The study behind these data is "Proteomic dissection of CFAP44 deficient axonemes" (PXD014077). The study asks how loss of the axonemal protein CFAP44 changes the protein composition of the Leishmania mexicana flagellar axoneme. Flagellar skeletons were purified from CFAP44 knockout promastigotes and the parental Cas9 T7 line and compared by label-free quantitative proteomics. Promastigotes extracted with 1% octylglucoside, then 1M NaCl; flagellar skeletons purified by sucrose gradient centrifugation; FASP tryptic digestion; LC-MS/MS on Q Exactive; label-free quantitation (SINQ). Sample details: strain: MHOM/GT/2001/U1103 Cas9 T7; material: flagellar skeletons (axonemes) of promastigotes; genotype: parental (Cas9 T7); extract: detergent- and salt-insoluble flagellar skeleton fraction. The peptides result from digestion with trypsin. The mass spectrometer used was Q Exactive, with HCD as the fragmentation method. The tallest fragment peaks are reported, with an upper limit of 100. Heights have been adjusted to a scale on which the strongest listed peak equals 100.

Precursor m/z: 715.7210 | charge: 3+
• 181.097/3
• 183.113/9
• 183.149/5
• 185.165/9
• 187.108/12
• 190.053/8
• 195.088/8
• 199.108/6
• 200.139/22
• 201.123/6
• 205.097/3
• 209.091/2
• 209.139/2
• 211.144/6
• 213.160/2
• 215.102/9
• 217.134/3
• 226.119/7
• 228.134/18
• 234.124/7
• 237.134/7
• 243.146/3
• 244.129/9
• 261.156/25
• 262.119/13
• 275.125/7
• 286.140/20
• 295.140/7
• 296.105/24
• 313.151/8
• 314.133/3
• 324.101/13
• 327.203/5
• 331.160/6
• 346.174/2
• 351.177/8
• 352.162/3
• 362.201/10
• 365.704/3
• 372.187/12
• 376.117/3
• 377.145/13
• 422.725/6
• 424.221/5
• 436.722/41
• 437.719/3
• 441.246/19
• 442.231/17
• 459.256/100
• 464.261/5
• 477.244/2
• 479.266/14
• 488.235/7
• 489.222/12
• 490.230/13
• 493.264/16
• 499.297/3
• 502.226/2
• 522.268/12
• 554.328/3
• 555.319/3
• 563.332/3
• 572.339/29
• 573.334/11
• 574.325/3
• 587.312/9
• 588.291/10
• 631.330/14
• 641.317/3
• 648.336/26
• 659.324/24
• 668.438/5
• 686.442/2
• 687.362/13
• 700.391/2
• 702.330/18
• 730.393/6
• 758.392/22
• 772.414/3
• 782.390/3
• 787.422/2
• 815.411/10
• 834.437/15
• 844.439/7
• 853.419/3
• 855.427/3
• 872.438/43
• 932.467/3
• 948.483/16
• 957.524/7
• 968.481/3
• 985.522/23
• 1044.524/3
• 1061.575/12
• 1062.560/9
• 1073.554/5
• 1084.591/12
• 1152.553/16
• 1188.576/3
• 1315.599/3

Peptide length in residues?
The peptide is 19 residues long.

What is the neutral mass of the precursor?
From (m/z − 1.00728) × 3 we get 2144.141 Da.

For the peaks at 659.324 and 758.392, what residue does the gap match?
Measured gap 99.068 versus residue mass 99.068: a match to valine (V).

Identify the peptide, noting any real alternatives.
GIDVHHVNIVINFDLPTNK
Conf.: 99%

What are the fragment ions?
{"261.156": "y2 +NK", "362.201": "y3 +T", "459.256": "y4 +P", "572.339": "y5 +L", "687.362": "y6 +D", "834.437": "y7 +F", "948.483": "y8 +N", "286.140": "b3 +GID", "522.268": "b5 +VH", "659.324": "b6 +H", "758.392": "b7 +V", "872.438": "b8 +N", "436.722": "b8²⁺", "985.522": "b9 +I", "493.264": "b9²⁺", "1084.591": "b10 +V", "243.146": "y2-H2O", "244.129": "y2-NH3", "441.246": "y4-H2O", "442.231": "y4-NH3", "554.328": "y5-H2O", "555.319": "y5-NH3", "641.317": "b6-H2O", "631.330": "a6", "844.439": "a8", "957.524": "a9", "181.097": "int PT-H2O", "183.149": "int LP-CO", "185.165": "int IV-CO", "187.108": "int DV-CO", "199.108": "int PT", "200.139": "int NI-CO", "209.139": "int VH-CO", "211.144": "int LP", "213.160": "int IV", "215.102": "int DV", "228.134": "int NI", "234.124": "int NF-CO", "237.134": "int VH", "262.119": "int NF", "275.125": "int HH", "295.140": "int PTN-H2O", "313.151": "int PTN", "327.203": "int VNI", "351.177": "int HVN", "352.162": "int DVH", "377.145": "int NFD", "464.261": "int HVNI", "488.235": "int HHVN", "489.222": "int DVHH", "490.230": "int INFD"}

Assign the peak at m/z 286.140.
Assignment for m/z 286.140: b3, i.e. the first 3 residues (GID), charge 1+.